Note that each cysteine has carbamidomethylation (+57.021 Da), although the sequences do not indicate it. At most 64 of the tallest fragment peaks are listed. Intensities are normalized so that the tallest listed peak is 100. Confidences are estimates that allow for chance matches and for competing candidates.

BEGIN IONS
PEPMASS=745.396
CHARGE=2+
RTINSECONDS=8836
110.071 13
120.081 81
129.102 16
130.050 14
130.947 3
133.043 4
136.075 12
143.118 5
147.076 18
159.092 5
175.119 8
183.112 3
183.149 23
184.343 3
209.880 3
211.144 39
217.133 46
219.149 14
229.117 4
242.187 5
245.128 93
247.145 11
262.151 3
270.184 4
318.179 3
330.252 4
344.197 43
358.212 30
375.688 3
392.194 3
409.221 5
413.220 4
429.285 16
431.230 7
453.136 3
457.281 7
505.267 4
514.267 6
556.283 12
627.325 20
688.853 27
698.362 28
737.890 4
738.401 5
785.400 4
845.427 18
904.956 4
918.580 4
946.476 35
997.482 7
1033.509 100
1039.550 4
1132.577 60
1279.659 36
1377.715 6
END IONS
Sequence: IPFVSTFAAFFSR
Est. probability: 0.99
Molecular formula: C74H104N16O17
Matched intensity: 77%
Cleavages seen: 12 of 12
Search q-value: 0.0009
Protein match: transketolase (NEMVEDRAFT_v1g162417, A7RT86)
Protein's organism: Nematostella vectensis
Observed mass: 1488.777 Da
Peptide ends: one end was not made by the enzyme
Fragment ions:
175.119,y1
262.151,y2
409.221,y3
556.283,y4
627.325,y5
698.362,y6
845.427,y7
946.476,y8
1033.509,y9
1132.577,y10
688.853,y12^2+
211.144,b2
358.212,b3
457.281,b4
392.194,y3-17
183.149,a2
429.285,a4
217.133,internal PF-28
219.149,internal FV-28
245.128,internal PF
247.145,internal FV
344.197,internal PFV
431.230,internal PFVS
120.081,imm. F

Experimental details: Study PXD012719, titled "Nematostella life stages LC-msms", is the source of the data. The sample was taken from Nematostella vectensis. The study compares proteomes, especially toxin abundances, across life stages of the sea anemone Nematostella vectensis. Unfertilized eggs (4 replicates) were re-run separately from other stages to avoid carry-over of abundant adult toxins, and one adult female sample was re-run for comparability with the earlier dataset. Digestion enzyme: trypsin. The peptide ions were fragmented by HCD; the mass spectrometer was Q Exactive.